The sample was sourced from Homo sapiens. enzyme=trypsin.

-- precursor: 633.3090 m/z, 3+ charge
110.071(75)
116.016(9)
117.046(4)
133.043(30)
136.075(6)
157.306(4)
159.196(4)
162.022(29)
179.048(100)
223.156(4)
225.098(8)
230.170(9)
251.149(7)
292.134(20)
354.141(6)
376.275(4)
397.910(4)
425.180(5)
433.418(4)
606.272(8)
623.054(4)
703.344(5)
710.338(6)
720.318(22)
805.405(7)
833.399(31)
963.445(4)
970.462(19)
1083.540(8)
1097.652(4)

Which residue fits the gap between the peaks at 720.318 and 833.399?
The interval measures 113.081 and matches leucine or isoleucine (L/I), residue mass 113.084.

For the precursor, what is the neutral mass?
That works out to 1896.905 Da: (m/z − 1.00728) × 3.

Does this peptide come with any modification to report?
Yes, it has a TMT 6/10/11-plex tag on the N-terminus, carbamidomethylation on C2 and carbamidomethylation on C14.

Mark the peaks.
y1 (179.048), y2 (292.134), b3 (606.272), b4 (720.318), b5 (833.399), b6 (970.462), b7 (1083.540), b10-NH3²⁺ (710.338), a5 (805.405), int(IH-CO) (223.156), int(HS) (225.098), int(IH) (251.149), int(HSE) (354.141), int(HSEA) (425.180), immonium H (110.071), immonium C(cam) (133.043), intact tag (230.170)

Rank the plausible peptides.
{"(+229.16)-SC(+57.02)ENIHLHSEAVLC(+57.02)": "99%"}